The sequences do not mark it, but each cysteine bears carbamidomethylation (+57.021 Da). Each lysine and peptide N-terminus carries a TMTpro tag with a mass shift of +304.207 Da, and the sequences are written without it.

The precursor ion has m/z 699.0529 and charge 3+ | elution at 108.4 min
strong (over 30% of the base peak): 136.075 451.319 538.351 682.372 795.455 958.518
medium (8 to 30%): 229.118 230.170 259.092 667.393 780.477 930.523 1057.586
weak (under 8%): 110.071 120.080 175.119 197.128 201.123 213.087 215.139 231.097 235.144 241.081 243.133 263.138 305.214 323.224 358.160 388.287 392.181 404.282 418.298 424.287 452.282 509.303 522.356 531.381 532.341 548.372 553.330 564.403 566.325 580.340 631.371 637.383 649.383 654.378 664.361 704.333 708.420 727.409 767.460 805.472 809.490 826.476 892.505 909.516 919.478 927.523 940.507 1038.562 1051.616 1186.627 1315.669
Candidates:
  FTELYVEELESK - 99%
Modified residues: only the fixed ones | Elemental formula: C84[13C]14H153N15[15N]4O30 | Calculated monoisotopic mass: 2094.1382 Da | Precursor mass error: -0.6 ppm | Explained intensity: 86% | Backbone bonds with an ion: 11 of 11 | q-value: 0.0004 | Protein: Midasin (Mdn1, A2ANY6) | Location: 898-909 | Observed mass: 2094.137 Da | Order not fixed by the main ion series: none
Peak annotations: 120.080 -> F immonium, 136.075 -> Y immonium, 201.123 -> int(VE-CO), 213.087 -> int(TE-H2O), 215.139 -> int(EL-CO), 229.118 -> int(VE), 231.097 -> int(TE), 235.144 -> int(YV-CO), 241.081 -> int(EE-H2O), 243.133 -> int(EL), 259.092 -> int(EE), 263.138 -> int(YV), 305.214 -> intact tag, 358.160 -> int(VEE), 392.181 -> int(YVE), 424.287 -> a1, 451.319 -> y1, 452.282 -> b1, 538.351 -> y2, 553.330 -> b2, 649.383 -> y3-H2O, 654.378 -> a3, 664.361 -> b3-H2O, 667.393 -> y3, 682.372 -> b3, 767.460 -> a4, 780.477 -> y4, 795.455 -> b4, 909.516 -> y5, 930.523 -> a5, 940.507 -> b5-H2O, 958.518 -> b5, 1038.562 -> y6, 1057.586 -> b6, 1186.627 -> b7, 1315.669 -> b8

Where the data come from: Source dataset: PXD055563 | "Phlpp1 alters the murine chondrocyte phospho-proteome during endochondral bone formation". Source species: Mus musculus. Conditions of this sample: material: chondrocytes; extract: total protein (unenriched); fraction: 01. Protease for the digest: trypsin. The mass spectrometer was Orbitrap Fusion Lumos.